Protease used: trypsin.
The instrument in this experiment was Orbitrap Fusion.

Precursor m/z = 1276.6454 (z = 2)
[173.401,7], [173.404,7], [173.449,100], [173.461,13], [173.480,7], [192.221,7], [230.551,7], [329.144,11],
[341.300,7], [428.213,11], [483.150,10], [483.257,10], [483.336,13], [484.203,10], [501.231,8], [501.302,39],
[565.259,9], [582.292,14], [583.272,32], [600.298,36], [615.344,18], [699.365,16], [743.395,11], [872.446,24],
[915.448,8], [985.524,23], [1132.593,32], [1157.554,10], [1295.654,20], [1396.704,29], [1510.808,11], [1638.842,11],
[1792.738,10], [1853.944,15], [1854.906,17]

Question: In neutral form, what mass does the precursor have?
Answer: 2551.276 Da, obtained as 2 × (m/z − 1.00728).

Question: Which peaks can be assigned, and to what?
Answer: 501.302: y5; 615.344: y6; 743.395: y7; 872.446: y8; 985.524: y9; 1132.593: y10; 1295.654: y11; 1396.704: y12; 1853.944: y16; 501.231: b5; 600.298: b6; 699.365: b7; 915.448: b9; 484.203: b5-NH3; 582.292: b6-H2O; 583.272: b6-NH3; 329.144: VDN internal; 428.213: VDNV internal

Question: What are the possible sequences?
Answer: TAVDNVVSEQLTYFLEQNPSVAK [almost certain, 99%]

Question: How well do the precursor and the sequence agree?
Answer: Taking 1276.6476 as the calculated m/z, the error equals -1.7 ppm.